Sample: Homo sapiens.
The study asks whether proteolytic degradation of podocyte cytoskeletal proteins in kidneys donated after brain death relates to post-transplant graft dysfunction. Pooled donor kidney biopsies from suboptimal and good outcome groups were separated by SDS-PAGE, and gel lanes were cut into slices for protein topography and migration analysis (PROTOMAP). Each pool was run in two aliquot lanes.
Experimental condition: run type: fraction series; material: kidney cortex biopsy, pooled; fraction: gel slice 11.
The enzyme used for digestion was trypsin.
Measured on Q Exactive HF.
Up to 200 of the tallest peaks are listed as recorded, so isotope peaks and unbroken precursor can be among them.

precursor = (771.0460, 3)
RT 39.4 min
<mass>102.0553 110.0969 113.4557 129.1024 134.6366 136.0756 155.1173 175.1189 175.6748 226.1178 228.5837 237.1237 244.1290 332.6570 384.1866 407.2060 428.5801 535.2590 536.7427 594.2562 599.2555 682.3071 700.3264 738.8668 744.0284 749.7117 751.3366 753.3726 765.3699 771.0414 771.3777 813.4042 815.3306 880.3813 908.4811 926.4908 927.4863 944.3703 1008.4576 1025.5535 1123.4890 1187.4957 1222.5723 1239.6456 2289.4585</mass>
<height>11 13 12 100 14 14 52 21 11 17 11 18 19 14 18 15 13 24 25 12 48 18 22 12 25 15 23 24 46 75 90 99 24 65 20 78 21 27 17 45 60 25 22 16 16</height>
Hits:
  (+26.02)-KGGDQTSLLVVDKETDNM(+15.99)YR (confidence 30%)
  something else (confidence 70%)
Observed mass: 2310.116 Da
Ion assignments:
- imm. E, 102.0553
- imm. Y, 136.0756
- b1, 155.1173
- y1, 175.1189
- internal-DK, 244.1290
- b4, 384.1866
- b8 2+, 407.2060
- y4-CH4SO, 535.2590
- y8 2+, 536.7427
- y9 2+, 594.2562
- y4, 599.2555
- b7-H2O, 682.3071
- b7, 700.3264
- p-CH4SO 3+, 749.7117
- y6-CH4SO, 751.3366
- p-NH3 3+, 765.3699
- p 3+, 771.0414
- p 3+ M+1, 771.3777
- b8, 813.4042
- y6, 815.3306
- y7-CH4SO, 880.3813
- b9-H2O, 908.4811
- b9, 926.4908
- b9 M+1, 927.4863
- y7, 944.3703
- b10, 1025.5535
- y9, 1187.4957
- y10-CH4SO, 1222.5723
- b12, 1239.6456